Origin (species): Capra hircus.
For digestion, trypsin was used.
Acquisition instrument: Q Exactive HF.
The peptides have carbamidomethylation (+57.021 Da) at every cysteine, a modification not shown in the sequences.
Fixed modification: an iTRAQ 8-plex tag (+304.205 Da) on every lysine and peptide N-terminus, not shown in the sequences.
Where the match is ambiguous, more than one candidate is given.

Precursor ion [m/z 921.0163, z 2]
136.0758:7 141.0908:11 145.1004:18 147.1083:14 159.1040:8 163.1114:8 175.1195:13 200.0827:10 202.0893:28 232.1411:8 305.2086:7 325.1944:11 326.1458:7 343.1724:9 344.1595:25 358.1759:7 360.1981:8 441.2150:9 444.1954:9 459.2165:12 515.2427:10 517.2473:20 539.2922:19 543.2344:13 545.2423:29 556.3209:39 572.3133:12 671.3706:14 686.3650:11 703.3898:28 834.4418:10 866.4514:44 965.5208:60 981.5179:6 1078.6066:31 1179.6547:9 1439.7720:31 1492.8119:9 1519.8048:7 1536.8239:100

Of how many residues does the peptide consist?
A total of 13 residues.

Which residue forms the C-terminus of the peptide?
Arginine, symbol R.

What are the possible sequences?
PPYTIVYFPVQGR
Match confidence: near certain, 99%

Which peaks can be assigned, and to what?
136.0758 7 imm Y
141.0908 11 unknown
145.1004 18 unknown
147.1083 14 unknown
159.1040 8 unknown
163.1114 8 unknown
175.1195 13 y1
200.0827 10 unknown
202.0893 28 unknown
232.1411 8 y2
305.2086 7 unknown
325.1944 11 unknown
326.1458 7 unknown
343.1724 9 y3-NH3
344.1595 25 unknown
358.1759 7 unknown
360.1981 8 y3
441.2150 9 unknown
444.1954 9 unknown
459.2165 12 unknown
515.2427 10 unknown
517.2473 20 unknown
539.2922 19 y5-NH3
543.2344 13 unknown
545.2423 29 unknown
556.3209 39 y5
572.3133 12 unknown
671.3706 14 unknown
686.3650 11 y6-NH3
703.3898 28 y6
834.4418 10 unknown
866.4514 44 y7
965.5208 60 y8
981.5179 6 unknown
1078.6066 31 y9
1179.6547 9 y10
1439.7720 31 y12
1492.8119 9 unknown
1519.8048 7 unknown
1536.8239 100 unknown

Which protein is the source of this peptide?
Glutathione S-transferase (A0A8C2RPU4), residues 2 to 14; number of other genes with the same peptide: 1.

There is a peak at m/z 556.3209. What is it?
The ion at m/z 556.3209 is y5, corresponding to the last 5 residues (PVQGR), charge 1+.

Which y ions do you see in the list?
y1, y2, y3, y5, y6, y7, y8, y9, y10 and y12.

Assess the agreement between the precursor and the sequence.
-0.5 ppm, based on a calculated m/z of 921.0168.